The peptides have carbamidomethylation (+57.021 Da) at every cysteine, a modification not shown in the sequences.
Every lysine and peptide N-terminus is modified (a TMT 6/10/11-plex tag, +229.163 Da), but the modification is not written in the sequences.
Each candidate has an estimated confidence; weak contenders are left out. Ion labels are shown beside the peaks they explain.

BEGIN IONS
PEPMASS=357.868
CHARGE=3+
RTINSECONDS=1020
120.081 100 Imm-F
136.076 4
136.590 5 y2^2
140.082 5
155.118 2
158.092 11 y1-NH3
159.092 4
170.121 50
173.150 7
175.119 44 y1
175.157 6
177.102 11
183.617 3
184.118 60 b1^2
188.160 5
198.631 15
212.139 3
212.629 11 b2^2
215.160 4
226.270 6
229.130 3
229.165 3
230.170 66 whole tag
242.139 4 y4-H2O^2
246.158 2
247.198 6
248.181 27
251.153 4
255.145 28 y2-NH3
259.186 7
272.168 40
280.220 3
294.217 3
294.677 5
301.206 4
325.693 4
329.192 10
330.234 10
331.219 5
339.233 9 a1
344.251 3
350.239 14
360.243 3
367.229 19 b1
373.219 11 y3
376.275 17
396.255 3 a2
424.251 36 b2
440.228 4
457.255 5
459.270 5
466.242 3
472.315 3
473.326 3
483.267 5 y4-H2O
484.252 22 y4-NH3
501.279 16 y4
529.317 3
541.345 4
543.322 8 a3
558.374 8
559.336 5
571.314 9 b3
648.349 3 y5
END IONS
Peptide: HGFQTPR
P(correct): 99%
Modified residues: only the fixed ones
Calculated monoisotopic mass: 1070.5824 Da
Explained intensity: 58%
Backbone bonds with an ion: 6 of 6
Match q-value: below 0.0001
Neutral mass: 1070.582 Da
Order not shown by the fragments: none

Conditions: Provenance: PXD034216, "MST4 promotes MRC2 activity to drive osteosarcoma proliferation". This one is from Homo sapiens. enzyme=trypsin. Instrument and fragmentation method: Orbitrap Fusion, HCD.